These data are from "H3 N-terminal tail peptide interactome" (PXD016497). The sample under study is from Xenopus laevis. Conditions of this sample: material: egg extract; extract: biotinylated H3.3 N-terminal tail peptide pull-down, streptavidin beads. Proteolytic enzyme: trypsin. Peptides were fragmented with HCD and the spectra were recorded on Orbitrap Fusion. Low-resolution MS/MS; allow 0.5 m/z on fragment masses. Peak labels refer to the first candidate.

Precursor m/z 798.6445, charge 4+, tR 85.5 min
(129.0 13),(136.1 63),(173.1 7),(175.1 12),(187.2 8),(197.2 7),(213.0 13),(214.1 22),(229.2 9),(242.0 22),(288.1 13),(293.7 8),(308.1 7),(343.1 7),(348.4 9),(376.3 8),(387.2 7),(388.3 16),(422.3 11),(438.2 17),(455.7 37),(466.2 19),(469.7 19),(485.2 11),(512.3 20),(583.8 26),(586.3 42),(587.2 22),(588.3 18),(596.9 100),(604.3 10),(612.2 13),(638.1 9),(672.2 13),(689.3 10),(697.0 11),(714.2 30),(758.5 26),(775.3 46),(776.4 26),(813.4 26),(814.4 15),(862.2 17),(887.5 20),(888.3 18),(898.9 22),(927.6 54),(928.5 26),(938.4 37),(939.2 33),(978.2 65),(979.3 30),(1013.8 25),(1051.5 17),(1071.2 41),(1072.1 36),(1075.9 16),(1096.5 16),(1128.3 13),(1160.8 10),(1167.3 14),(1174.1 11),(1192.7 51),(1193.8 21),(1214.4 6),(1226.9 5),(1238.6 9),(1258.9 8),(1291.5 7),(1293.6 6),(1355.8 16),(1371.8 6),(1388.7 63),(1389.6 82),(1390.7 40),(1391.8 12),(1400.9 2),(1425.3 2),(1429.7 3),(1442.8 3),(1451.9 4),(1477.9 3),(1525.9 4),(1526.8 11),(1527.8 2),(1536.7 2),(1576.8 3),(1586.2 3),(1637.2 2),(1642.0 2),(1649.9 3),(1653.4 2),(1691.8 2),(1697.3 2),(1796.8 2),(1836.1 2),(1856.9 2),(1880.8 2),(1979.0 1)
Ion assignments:
- 136.1: immonium Y
- 175.1: y(1)
- 288.1: y(2)
- 388.3: b(6)(2+)
- 469.7: b(7)(2+)
- 583.8: b(9)(2+)
- 758.5: y(6)
- 775.3: b(6)
- 776.4: b(6) isotope
- 887.5: y(7)
- 898.9: y(15)(2+)
- 927.6: y(16)(2+)
- 938.4: b(7)
- 978.2: y(17)(2+)
- 1013.8: y(18)(2+)
- 1051.5: b(8)
- 1071.2: y(19)(2+)
- 1096.5: b(19)(2+)
- 1291.5: y(10)
- 1293.6: b(23)-18(2+)
- 1371.8: y(11)-17
- 1388.7: y(11)
- 1525.9: y(12)
- 1796.8: y(15)
Interpretation: YDRQPDYLDATGGTLHPYQLEGLNWLR, 0.99
Modified residues: none; Chemical formula: C144H211N39O44; Calculated mass: 3190.5472 Da; Mass error: +0.5 ppm; Matched intensity: 36%; Bonds covered: 15 of 26; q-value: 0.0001; Precursor neutral mass: 3190.549 Da; Order not shown by the fragments: Y1-D6, G13-L15, Y18-Q19, G22-W25